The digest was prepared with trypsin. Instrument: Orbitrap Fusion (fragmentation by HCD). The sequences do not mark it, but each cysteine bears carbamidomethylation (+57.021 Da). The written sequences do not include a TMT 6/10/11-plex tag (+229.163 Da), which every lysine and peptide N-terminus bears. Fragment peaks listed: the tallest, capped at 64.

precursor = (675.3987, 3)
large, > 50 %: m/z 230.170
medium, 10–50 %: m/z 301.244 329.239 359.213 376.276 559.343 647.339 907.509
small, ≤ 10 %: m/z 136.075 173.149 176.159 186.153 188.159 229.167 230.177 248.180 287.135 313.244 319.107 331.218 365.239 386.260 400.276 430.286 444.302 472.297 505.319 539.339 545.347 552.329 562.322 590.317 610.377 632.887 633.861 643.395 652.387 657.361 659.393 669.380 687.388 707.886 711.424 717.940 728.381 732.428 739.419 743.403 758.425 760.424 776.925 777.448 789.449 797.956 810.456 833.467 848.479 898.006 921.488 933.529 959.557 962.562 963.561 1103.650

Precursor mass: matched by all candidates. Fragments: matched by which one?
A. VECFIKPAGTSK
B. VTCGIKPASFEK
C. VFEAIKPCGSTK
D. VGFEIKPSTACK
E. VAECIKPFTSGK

Selected: B, VTCGIKPASFEK. b and y ion matches: 3 for A, 17 for B, 3 for C, 4 for D and 4 for E.

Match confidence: very strong
Marked peaks: 376.28 y1 | 505.32 y2 | 652.39 y3 | 739.42 y4 | 810.46 y5 | 907.51 y6 | 632.89 y7^2 | 717.94 y9^2 | 797.96 y10^2 | 848.48 y11^2 | 329.24 b1 | 430.29 b2 | 590.32 b3 | 647.34 b4 | 760.42 b5 | 559.34 b6^2 | 643.40 b8^2 | 789.45 y10-17^2 | 301.24 a1 | 562.32 a3 | 732.43 a5 | 319.11 internal-TCG | 230.17 cleaved tag